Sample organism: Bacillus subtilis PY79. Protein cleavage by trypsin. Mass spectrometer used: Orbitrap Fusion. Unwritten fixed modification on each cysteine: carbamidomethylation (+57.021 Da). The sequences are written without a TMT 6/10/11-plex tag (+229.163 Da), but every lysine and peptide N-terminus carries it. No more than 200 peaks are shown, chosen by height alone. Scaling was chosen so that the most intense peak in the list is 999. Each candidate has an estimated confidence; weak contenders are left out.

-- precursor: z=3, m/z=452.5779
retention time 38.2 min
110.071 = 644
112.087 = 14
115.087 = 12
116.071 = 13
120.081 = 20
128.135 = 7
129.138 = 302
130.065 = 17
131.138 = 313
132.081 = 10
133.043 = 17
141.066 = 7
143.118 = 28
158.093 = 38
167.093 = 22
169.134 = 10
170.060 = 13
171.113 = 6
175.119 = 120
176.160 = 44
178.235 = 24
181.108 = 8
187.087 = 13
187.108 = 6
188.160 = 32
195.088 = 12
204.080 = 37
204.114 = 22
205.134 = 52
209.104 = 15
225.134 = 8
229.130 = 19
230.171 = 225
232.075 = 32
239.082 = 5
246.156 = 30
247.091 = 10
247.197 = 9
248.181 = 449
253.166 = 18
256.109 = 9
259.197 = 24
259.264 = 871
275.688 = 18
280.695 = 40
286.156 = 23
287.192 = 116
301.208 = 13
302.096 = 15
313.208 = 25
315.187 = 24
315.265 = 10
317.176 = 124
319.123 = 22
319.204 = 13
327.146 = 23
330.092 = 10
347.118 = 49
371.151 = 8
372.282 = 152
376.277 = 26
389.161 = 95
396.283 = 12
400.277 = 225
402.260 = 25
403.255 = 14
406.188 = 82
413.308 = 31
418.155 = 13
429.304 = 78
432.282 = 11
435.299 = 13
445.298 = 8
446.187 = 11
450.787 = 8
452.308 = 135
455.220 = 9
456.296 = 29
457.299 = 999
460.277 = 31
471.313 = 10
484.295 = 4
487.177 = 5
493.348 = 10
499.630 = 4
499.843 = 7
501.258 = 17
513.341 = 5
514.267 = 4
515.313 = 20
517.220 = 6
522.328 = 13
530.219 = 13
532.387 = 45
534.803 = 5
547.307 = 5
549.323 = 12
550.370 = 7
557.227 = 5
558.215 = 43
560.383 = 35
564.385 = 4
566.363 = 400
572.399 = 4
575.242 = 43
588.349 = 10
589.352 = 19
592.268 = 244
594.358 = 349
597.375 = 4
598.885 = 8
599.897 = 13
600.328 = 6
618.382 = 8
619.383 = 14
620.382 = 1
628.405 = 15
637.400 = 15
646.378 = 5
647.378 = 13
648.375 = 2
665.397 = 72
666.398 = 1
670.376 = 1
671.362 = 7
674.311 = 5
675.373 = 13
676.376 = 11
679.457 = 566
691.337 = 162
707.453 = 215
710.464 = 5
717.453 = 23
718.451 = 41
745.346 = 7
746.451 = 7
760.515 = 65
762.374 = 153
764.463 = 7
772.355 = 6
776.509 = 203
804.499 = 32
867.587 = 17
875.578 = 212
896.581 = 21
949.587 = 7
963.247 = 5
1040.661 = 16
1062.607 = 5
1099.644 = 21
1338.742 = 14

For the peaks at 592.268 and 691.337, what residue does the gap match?
The gap equals 99.069 and corresponds to valine (V), which has a residue mass of 99.068.

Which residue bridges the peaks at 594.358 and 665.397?
The distance between the peaks is 71.039, which fits the residue mass of alanine (A), 71.037.

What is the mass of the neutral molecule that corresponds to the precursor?
Mass (neutral) 1354.712 Da, computed as (m/z − 1.00728) × 3.

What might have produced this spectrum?
GLGHAVWCAR, 0.99

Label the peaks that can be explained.
110.07  immonium H
112.09  immonium R-NH3
128.14  tag reporter
129.14  tag reporter
131.14  tag reporter
133.04  immonium C(cam)
143.12  int. LG-CO
158.09  y1-NH3+
167.09  int. GH-CO
171.11  int. LG
175.12  y1+
181.11  int. HA-CO
195.09  int. GH
204.08  int. CA-CO
209.10  int. HA
229.13  y2-NH3+
230.17  intact tag
232.08  int. CA
246.16  y2+
259.20  a1+
286.16  int. VW
287.19  b1+
319.12  int. WC-CO
347.12  int. WC
372.28  a2+
389.16  y3-NH3+
400.28  b2+
406.19  y3+
418.16  int. WCA
429.30  a3+
446.19  int. VWC
457.30  b3+
566.36  a4+
575.24  y4-NH3+
592.27  y4+
594.36  b4+
637.40  a5+
665.40  b5+
666.40  b5+ isotope
674.31  y5-NH3+
691.34  y5+
745.35  y6-NH3+
746.45  b6-H2O+
762.37  y6+
764.46  b6+